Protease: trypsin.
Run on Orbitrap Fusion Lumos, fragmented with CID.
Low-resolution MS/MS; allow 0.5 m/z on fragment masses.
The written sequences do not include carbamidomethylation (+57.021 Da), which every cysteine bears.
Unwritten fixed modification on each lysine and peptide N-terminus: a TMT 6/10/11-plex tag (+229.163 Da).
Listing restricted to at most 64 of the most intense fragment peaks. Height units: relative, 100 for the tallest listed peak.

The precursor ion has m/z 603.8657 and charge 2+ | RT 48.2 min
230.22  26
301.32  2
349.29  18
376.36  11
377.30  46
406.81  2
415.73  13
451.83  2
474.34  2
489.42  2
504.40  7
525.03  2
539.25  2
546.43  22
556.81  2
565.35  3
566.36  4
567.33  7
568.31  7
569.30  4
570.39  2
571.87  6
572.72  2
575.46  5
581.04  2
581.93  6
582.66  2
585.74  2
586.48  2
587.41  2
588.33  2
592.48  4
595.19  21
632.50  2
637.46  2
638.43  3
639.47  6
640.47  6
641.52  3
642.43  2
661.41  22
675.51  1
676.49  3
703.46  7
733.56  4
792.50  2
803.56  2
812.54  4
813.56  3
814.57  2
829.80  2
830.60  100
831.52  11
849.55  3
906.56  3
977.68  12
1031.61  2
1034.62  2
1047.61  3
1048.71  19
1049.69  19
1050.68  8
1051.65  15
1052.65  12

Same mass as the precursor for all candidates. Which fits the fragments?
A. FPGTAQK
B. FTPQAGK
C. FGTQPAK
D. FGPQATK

Choice A (FPGTAQK). Ion matches (b and y): 11 for A, 9 for B, 5 for C and 6 for D.

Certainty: 99%
Peak assignments: 830.60 = y6+, 377.30 = b1+, 595.19 = precursor-H2O++, 349.29 = a1+, 415.73 = y6++, 376.36 = y1+, 831.52 = b6+, 703.46 = b5+, 504.40 = y2+, 575.46 = y3+, 733.56 = y5+, 812.54 = y6-H2O+, 676.49 = y4+, 632.50 = b4+, 474.34 = b2+